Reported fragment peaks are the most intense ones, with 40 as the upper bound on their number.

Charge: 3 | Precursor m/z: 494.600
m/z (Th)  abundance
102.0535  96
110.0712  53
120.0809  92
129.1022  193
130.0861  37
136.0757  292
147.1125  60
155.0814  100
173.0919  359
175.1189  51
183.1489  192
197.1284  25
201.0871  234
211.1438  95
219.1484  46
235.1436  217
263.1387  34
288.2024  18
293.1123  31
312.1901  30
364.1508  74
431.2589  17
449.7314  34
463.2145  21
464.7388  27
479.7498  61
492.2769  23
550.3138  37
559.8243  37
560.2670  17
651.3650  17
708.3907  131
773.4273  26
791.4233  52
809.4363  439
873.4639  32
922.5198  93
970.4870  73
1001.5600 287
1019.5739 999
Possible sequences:
  AEYVPLTGTSTSKK (very strong)
Modified residues: none
Elemental formula: C65H108N16O23
Calculated mass: 1480.7773 Da
Bond coverage: 9 of 13
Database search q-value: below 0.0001
Assigned peaks: Imm-E 102.0535, y_1-H2O 129.1022, y_1-NH3 130.0861, Imm-Y 136.0757, y_1 147.1125, a_2 173.0919, int(PL-CO) 183.1489, int(VP) 197.1284, b_2 201.0871, int(PL) 211.1438, int(YV-CO) 235.1436, int(YV) 263.1387, int(EY) 293.1123, int(PLT) 312.1901, b_3 364.1508, b_4 463.2145, y_5 550.3138, y_11²⁺ 559.8243, b_5 560.2670, y_6 651.3650, y_7 708.3907, y_8-H2O 791.4233, y_8 809.4363, y_9 922.5198, y_10-H2O 1001.5600, y_10 1019.5739

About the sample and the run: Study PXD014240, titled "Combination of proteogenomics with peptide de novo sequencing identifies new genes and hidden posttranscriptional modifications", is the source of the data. The sample was obtained from Sordaria macrospora. Conditions of this sample: strain: R19027 (wild type); genotype: wild type; genome: PRJNA391581; material: mycelium; time: 7 days; medium: BMM liquid medium; method: trypsin digestion, pH 8. Protein cleavage by trypsin.